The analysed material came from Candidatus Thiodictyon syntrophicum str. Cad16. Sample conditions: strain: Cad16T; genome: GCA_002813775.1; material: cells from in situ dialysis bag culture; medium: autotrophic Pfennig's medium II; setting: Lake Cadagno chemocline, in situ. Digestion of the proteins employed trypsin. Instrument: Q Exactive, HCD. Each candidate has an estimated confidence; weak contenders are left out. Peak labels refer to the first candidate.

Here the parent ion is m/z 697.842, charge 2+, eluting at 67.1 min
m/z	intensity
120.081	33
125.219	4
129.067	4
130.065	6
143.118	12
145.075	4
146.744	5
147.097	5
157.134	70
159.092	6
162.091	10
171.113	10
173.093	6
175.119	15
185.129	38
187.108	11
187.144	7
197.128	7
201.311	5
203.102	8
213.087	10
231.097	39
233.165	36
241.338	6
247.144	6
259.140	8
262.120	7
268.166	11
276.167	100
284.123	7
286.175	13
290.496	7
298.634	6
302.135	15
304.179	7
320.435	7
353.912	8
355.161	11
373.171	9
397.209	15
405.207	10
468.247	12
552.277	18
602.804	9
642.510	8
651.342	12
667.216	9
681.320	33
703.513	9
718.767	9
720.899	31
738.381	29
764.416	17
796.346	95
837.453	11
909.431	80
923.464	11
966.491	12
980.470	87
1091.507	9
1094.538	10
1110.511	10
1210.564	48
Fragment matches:
m/z 175.12: y1+
m/z 276.17: y2+
m/z 405.21: y3+
m/z 552.28: y4+
m/z 681.32: y5+
m/z 796.35: y6+
m/z 909.43: y7+
m/z 980.47: y8+
m/z 1210.56: y10+
m/z 185.13: b2+
m/z 286.18: b3+
m/z 259.14: y2-NH3+
m/z 1091.51: y9-H2O+
m/z 268.17: b3-H2O+
m/z 397.21: b4-H2O+
m/z 468.25: b5-H2O+
m/z 157.13: a2+
m/z 203.10: internal-TE-CO
m/z 213.09: internal-TE-H2O
m/z 231.10: internal-TE
m/z 284.12: internal-TEA-H2O
m/z 302.14: internal-TEA
m/z 120.08: immonium F
Ranked matches:
1. ALTEALDEFETR - confident
Mods: none
Matched intensity: 66%
Source protein: Methyl-accepting chemotaxis protein (THSYN_18460, A0A2K8UAX3)
Protein positions: 189-200
Species: Candidatus Thiodictyon
Neutral mass: 1393.669 Da
Order not fixed by the main ion series: A1-L2